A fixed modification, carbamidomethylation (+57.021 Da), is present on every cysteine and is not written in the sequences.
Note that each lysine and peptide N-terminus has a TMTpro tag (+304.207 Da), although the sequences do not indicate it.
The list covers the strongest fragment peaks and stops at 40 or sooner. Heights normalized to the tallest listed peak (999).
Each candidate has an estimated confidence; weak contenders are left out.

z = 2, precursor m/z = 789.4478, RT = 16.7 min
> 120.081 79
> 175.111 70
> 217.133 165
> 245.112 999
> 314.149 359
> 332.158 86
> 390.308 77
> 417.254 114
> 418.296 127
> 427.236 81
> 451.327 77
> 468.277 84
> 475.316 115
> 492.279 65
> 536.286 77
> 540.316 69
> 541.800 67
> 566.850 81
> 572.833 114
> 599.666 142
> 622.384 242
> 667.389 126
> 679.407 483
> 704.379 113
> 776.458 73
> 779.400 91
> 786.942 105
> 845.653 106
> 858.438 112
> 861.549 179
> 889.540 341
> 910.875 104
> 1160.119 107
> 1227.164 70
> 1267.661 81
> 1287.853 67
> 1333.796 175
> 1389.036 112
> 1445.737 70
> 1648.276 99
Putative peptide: IGFGPIPFSLPE
Match confidence: high, 99%
Modifications: only the fixed ones; Chemical formula: C71[13C]7H117N13[15N]2O19; Precursor error: -1.0 ppm; Source protein: Neurofilament heavy polypeptide (NEFH, P12036); Position in protein: 413-424; Peptide ends: one end was not made by the enzyme; Residues whose order the peaks leave open: P7-L10, P11-E12
Fragment ions: 245.112 [y(2) +PE] | 418.296 [b(1) +I] | 475.316 [b(2) +G] | 622.384 [b(3) +F] | 679.407 [b(4) +G] | 776.458 [b(5) +P] | 889.540 [b(6) +I] | 861.549 [a(6)] | 314.149 [internal PFS-H2O] | 332.158 [internal PFS] | 120.081 [immonium F]

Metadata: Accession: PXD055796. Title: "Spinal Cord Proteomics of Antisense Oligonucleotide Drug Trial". The sample material stems from Homo sapiens. The sample: run type: fraction series; material: spinal cord tissue; extract: high-pH reversed-phase peptide fraction; fraction: 24. Digested with trypsin. Fragment spectra were generated by HCD and measured on Orbitrap Astral.